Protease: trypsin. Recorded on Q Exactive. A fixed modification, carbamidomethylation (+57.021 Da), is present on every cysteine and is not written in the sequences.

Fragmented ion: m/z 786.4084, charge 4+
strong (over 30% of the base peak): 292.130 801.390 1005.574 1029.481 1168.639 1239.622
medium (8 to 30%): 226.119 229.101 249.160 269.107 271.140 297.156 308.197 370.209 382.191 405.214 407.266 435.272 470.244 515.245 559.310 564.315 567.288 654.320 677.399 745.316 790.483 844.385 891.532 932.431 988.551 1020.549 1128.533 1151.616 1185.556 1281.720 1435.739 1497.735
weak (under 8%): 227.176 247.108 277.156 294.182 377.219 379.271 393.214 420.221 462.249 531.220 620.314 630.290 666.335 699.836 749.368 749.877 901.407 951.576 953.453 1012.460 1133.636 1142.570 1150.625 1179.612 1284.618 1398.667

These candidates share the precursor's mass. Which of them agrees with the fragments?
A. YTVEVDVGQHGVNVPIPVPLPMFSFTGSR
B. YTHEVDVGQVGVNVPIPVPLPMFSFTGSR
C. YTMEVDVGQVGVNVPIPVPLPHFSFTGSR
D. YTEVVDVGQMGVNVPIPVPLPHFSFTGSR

The answer is B, YTHEVDVGQVGVNVPIPVPLPMFSFTGSR. Matched b and y ions by option: 18 for A, 21 for B, 4 for C and 4 for D.

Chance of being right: 0.99
Matched peaks: 229.101 is int PM, 247.108 is b2-H2O, 271.140 is int GVN, 294.182 is int PVP, 308.197 is int PIP, 370.209 is int VGVN, 407.266 is int VPIP, 420.221 is y4, 531.220 is b4, 567.288 is y5, 620.314 is y11++, 630.290 is b5, 654.320 is y6, 699.836 is b13++, 745.316 is b6, 749.368 is b14++, 749.877 is b14++ iso1, 801.390 is y7, 844.385 is b7, 901.407 is b8, 932.431 is y8, 1012.460 is y9-NH3, 1128.533 is b10, 1142.570 is y10, 1185.556 is b11, 1239.622 is y11, 1284.618 is b12, 1398.667 is b13, 1435.739 is y13, 1497.735 is b14